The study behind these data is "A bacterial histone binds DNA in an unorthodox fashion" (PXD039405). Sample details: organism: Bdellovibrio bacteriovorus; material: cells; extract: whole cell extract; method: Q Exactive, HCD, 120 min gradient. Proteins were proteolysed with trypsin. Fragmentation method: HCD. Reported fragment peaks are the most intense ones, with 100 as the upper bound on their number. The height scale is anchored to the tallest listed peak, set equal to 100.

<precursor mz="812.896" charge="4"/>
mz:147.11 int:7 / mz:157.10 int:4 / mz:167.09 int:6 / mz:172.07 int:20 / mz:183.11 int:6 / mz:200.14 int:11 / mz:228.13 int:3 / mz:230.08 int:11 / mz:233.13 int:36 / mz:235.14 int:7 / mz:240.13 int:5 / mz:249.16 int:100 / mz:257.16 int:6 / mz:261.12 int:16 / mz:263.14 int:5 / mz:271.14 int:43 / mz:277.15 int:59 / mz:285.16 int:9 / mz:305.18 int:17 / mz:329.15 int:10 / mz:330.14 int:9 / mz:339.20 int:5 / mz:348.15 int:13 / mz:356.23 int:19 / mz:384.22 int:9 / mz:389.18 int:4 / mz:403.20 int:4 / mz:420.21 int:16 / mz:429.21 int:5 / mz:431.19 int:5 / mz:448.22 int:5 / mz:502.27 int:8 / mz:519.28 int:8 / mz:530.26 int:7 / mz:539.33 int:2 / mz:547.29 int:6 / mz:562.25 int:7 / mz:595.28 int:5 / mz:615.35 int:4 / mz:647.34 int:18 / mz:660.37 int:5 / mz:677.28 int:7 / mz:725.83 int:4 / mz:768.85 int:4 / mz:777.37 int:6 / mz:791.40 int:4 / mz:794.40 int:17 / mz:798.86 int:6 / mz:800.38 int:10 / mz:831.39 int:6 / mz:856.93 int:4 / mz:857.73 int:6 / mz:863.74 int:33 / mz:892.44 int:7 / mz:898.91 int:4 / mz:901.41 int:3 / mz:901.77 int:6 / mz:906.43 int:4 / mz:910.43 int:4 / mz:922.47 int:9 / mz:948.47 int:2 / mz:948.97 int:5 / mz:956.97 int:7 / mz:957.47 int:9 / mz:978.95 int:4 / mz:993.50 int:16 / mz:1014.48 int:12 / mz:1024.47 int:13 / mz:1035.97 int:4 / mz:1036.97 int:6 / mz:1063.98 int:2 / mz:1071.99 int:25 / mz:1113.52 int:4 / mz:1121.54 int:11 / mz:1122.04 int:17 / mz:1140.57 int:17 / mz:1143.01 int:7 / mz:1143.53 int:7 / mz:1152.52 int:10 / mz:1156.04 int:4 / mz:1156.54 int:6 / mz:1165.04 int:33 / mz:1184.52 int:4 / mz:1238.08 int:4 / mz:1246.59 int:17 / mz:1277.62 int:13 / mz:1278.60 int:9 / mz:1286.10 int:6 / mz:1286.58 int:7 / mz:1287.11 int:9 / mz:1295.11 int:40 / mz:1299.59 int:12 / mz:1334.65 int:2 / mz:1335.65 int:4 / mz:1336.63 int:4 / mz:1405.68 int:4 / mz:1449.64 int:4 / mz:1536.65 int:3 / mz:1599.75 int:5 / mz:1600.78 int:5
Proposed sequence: LYVGNLPYSVDDEALH(+57.02)QHFAQFGAVDSAK, probability 80% or LYVGNLPYSVDDEALHQH(+57.02)FAQFGAVDSAK, probability 10%
The doubt is over which residue is modified.
Ion assignments under the best match: 147.11 [y1] | 305.18 [y3] | 420.21 [y4] | 519.28 [y5] | 647.34 [y7] | 794.40 [y8] | 922.47 [y9] | 993.50 [y10] | 1140.57 [y11] | 1277.62 [y12] | 1405.68 [y13] | 1599.75 [y14] | 800.38 [y14^2+] | 856.93 [y15^2+] | 892.44 [y16^2+] | 956.97 [y17^2+] | 1014.48 [y18^2+] | 1071.99 [y19^2+] | 1121.54 [y20^2+] | 1165.04 [y21^2+] | 1246.59 [y22^2+] | 831.39 [y22^3+] | 1295.11 [y23^2+] | 863.74 [y23^3+] | 277.15 [b2] | 547.29 [b5] | 660.37 [b6] | 1336.63 [b12] | 200.14 [y2-H2O] | 777.37 [y8-NH3] | 948.47 [y17-NH3^2+] | 1156.04 [y21-H2O^2+] | 1156.54 [y21-NH3^2+] | 1238.08 [y22-NH3^2+] | 1286.10 [y23-H2O^2+] | 1286.58 [y23-NH3^2+] | 530.26 [b5-NH3] | 249.16 [a2] | 157.10 [internal VG] | 172.07 [internal GN] | 228.13 [internal NL] | 233.13 [internal PY-CO] | 235.14 [internal YV-CO] | 261.12 [internal PY] | 263.14 [internal YV] | 271.14 [internal VGN] | 285.16 [internal GNL] | 348.15 [internal PYS] | 384.22 [internal VGNL] | 562.25 [internal PYSVD] | 948.97 [y17-NH3^2+ isotope] | 957.47 [y17^2+ isotope] | 1122.04 [y20^2+ isotope]